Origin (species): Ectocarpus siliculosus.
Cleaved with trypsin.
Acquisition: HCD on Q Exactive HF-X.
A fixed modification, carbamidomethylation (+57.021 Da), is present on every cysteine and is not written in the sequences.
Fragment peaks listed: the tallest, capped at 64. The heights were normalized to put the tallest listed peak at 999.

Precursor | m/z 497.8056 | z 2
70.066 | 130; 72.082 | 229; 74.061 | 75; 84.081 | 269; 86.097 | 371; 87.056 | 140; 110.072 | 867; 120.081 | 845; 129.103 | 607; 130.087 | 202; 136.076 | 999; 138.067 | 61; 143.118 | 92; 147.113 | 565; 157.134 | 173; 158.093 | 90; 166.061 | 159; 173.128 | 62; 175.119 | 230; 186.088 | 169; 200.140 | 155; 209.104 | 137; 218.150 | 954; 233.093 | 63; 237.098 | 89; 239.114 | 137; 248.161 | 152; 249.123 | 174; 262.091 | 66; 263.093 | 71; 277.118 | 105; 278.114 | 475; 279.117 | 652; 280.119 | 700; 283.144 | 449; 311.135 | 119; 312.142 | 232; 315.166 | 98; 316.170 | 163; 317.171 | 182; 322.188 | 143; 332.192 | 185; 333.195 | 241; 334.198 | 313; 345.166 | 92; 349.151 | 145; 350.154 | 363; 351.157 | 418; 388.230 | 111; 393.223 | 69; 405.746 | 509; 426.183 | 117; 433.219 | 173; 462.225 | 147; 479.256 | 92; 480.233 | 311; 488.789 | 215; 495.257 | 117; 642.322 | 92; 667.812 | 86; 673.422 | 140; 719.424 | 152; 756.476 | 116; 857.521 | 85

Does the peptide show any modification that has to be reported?
Nope.

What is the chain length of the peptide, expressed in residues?
10 residues.

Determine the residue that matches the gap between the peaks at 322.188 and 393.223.
Observed 71.035, residue mass 71.037, matched to alanine (A).

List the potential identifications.
AIHAAIGITK - firm, 99%

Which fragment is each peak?
Imm-H at 110.072, y_1-H2O at 129.103, y_1 at 147.113, y_8^2 at 405.746, Imm-L/I at 86.097, Imm-K-NH3 at 84.081, y_1-NH3 at 130.087, a_2 at 157.134, y_2 at 248.161, b_3 at 322.188, y_7 at 673.422, Imm-T at 74.061, b_4 at 393.223